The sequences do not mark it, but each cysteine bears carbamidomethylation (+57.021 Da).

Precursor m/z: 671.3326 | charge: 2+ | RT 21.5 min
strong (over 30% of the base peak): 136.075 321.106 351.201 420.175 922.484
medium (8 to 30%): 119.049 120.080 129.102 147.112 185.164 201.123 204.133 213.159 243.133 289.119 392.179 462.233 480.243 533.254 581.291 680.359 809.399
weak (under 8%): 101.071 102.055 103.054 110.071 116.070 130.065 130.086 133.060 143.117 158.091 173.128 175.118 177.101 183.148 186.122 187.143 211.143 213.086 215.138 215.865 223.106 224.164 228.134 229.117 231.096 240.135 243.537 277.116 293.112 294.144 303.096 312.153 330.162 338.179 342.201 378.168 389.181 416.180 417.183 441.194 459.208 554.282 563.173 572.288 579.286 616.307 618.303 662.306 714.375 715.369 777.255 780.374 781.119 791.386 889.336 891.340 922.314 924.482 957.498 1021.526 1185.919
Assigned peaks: y1 +K = 147.112, y2 +G = 204.133, y3 +F = 351.201, y4 +E = 480.243, y5 +T = 581.291, y6 +V = 680.359, y7 +E = 809.399, y8 +L = 922.484, b2 +[Formyl]-EY = 321.106, b3 +V = 420.175, b4 +L = 533.254, b5 +E = 662.306, y1-H2O = 129.102, y1-NH3 = 130.086, y2-H2O = 186.122, y4-H2O = 462.233, y7-H2O = 791.386, b2-H2O = 303.096, a2 = 293.112, a3 = 392.179, VT-CO internal = 173.128, VL-CO internal = 185.164, VT internal = 201.123, TE-H2O internal = 213.086, VL internal = 213.159, LE-CO internal = 215.138, EV internal = 229.117, TE internal = 231.096, LE internal = 243.133, EF internal = 277.116, EVT-H2O internal = 312.153, EVT internal = 330.162, VLE internal = 342.201, EVTE internal = 459.208, Imm-E = 102.055, Imm-F = 120.080, Imm-Y = 136.075
Putative peptide: [Formyl]-EYVLEVTEFGK
Probability: 0.90
Elemental formula: C62H92N12O21; Calculated monoisotopic mass: 1340.6500 Da; Error: +0.5 ppm; Explained intensity: 82%; Bond coverage: 9 of 10; Source protein: Cathepsin D (ctsD, O76856); Protein's organism: Dictyostelium discoideum; Precursor neutral mass: 1340.651 Da; Order not fixed by the main ion series: E1-Y2

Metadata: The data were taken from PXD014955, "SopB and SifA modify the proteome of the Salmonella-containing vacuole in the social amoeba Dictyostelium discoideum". The study covers Dictyostelium discoideum and Salmonella enterica subsp. enterica serovar Typhimurium str. 14028S. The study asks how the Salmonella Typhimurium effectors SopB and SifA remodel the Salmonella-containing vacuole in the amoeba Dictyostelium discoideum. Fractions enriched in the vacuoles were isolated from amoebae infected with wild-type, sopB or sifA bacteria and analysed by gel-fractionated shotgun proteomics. Recorded for this sample: fraction: gel slice 6. Enzyme used for proteolysis: trypsin. Acquisition: HCD on Q Exactive.